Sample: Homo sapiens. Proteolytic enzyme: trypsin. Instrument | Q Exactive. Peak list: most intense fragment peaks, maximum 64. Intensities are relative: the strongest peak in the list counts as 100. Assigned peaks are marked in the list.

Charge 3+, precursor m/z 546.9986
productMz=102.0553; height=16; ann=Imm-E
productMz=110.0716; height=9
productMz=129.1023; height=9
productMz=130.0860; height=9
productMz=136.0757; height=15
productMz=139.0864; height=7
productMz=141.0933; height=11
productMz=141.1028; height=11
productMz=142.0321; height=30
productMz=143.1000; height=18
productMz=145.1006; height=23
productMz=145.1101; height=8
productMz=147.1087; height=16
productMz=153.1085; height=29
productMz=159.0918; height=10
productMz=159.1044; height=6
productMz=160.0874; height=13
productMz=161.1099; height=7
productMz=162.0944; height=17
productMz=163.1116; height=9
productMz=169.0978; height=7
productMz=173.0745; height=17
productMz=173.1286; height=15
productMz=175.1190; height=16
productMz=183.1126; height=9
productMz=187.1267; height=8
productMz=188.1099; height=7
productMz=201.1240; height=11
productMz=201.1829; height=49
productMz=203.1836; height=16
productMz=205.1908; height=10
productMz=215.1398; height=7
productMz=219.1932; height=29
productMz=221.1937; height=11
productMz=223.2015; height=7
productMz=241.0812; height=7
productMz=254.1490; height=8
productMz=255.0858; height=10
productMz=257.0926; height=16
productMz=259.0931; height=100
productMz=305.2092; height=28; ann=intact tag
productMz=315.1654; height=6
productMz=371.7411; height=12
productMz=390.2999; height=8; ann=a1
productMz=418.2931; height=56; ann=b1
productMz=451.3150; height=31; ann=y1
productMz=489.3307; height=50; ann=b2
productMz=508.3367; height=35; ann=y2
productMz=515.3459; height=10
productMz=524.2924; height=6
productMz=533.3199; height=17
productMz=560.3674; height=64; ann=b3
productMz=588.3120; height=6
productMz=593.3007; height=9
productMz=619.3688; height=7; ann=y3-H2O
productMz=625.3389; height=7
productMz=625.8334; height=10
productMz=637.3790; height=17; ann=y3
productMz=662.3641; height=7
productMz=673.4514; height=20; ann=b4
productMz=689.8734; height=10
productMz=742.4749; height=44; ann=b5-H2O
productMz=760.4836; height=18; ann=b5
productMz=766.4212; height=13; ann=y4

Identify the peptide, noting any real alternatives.
[+304.2054]-LAALSIEEGK[+304.2054], 99%

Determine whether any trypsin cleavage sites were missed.
Missed sites: 0.

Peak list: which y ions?
y1, y2, y3 and y4.

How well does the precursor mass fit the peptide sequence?
By calculation the m/z is 547.0011, which means an error of -4.5 ppm.